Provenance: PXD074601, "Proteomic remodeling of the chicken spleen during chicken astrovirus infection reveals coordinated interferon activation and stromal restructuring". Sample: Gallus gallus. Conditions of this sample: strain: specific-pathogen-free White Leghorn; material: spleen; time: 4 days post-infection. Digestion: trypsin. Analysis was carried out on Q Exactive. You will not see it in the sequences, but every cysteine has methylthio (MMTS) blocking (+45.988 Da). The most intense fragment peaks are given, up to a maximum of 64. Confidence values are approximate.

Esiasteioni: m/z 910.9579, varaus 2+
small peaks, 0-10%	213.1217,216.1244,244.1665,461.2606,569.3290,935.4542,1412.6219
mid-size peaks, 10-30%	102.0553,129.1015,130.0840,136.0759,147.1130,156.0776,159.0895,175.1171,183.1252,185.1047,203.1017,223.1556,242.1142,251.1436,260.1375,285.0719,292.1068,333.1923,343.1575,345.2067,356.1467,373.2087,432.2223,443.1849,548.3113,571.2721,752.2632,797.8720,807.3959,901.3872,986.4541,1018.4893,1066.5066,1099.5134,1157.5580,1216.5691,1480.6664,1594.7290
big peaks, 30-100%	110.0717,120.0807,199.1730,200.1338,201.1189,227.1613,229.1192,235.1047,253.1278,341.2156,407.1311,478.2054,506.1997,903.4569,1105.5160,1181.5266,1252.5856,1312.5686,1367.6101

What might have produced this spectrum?
LINIDFSDPEESKWK
Certainty: very high, 99%
Competing matches: none in contention

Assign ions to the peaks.
y7 (903.4569); b3 (341.2156); y11 (1367.6101); y10 (1252.5856); y9 (1105.5160); Imm-F (120.0807); y1-H2O (129.1015); Imm-W (159.0895); y1 (147.1130); internal PEESK (571.2721); y13 (1594.7290); y13 2+ (797.8720); y8 (1018.4893); y1-NH3 (130.0840); y2 (333.1923); Imm-E (102.0553); internal PEE (356.1467); b5 (569.3290)

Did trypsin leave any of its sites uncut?
The peptide has 1, after K13.

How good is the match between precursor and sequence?
That is an error of +1.1 ppm, since the calculated m/z is 910.9569.

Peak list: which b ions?
b3 and b5.